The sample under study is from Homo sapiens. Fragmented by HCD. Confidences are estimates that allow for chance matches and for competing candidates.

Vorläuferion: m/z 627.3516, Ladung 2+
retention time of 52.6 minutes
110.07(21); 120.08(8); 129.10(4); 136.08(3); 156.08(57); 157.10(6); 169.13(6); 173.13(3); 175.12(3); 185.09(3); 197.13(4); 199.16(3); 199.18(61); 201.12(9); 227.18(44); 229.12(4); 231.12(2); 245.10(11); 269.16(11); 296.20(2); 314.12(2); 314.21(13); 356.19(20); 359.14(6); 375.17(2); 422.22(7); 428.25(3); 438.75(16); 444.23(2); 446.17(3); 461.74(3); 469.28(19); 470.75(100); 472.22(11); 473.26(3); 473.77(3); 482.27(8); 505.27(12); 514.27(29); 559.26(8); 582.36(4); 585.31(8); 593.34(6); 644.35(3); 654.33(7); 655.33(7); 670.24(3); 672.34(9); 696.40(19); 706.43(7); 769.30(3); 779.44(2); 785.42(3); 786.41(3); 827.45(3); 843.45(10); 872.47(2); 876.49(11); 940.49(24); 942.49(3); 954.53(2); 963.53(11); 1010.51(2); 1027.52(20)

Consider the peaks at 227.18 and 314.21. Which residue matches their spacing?
Peak-to-peak difference 87.03; matches serine (S), residue mass 87.03.

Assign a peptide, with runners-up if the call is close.
LLSPM(ox)NLLSLH
Estimated probability: 99%

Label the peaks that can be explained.
imm(H) 110.07
y(1) 156.08
internal SP-CO 157.10
internal LS-CO 173.13
internal SP 185.09
a(2) 199.18
internal LS 201.12
b(2) 227.18
internal PM(ox) 245.10
y(2) 269.16
b(3)-H2O 296.20
b(3) 314.21
y(3) 356.19
internal PM(ox)N 359.14
y(7)++ 422.22
internal NLLS 428.25
y(8)-CH4SO++ 438.75
internal SPM(ox)N 446.17
y(8)-H2O++ 461.74
y(4) 469.28
y(8)++ 470.75
internal PM(ox)NL 472.22
y(9)-CH4SO++ 482.27
y(9)-H2O++ 505.27
y(9)++ 514.27
y(5) 582.36
internal PM(ox)NLL 585.31
a(6) 644.35
b(6)-H2O 654.33
b(6) 672.34
y(6) 696.40
y(7)-CH4SO 779.44
b(7) 785.42
y(7) 843.45
y(8)-CH4SO 876.49
y(8) 940.49
y(9)-CH4SO 963.53
y(9)-NH3 1010.51
y(9) 1027.52

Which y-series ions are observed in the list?
y1, y2, y3, y4, y5, y6, y7, y8 and y9.

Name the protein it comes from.
Sphingosine kinase 1 (SPHK1, Q9NYA1), residues 146 to 156.

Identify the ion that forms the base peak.
m/z 470.75: y(8)++, the last 8 residues (PMNLLSLH), charge 2+.

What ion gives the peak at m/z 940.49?
That peak, m/z 940.49, is y(8): the last 8 residues (PMNLLSLH), charge 1+.